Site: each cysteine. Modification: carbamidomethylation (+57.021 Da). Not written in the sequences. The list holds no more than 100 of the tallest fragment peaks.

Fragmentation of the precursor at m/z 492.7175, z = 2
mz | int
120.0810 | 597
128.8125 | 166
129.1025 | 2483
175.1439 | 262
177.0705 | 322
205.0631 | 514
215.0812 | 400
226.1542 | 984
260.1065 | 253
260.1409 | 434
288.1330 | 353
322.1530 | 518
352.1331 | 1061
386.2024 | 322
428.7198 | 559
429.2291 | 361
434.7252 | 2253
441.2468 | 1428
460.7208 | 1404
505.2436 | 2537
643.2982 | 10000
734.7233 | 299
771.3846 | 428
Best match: M(ox)GFQPNM(ox)K
How sure: good
Formula: C41H65N11O13S2
Precursor mass error: -0.0 ppm
Matched intensity: 38%
Cleavages seen: 3 of 7
Protein match: RNA-splicing ligase RtcB homolog (LOC113508025, A0A7E5X325)
Location: 25-32
Stretches of unproven order: M1-G2, P5-K8
Annotation:
- 120.0810: imm(F)
- 129.1025: y1-18
- 177.0705: a2
- 205.0631: b2
- 288.1330: b3-64
- 352.1331: b3
- 441.2468: y4-64
- 460.7208: parent-64^2+
- 505.2436: y4

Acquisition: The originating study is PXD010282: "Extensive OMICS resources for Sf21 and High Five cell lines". Species listed for the study: Spodoptera frugiperda and Trichoplusia ni. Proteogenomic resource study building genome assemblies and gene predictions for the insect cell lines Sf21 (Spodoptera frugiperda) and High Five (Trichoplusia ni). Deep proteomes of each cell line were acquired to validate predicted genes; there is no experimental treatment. The digest was prepared with trypsin. Charge deconvolution was applied to those fragments whose charge was readable.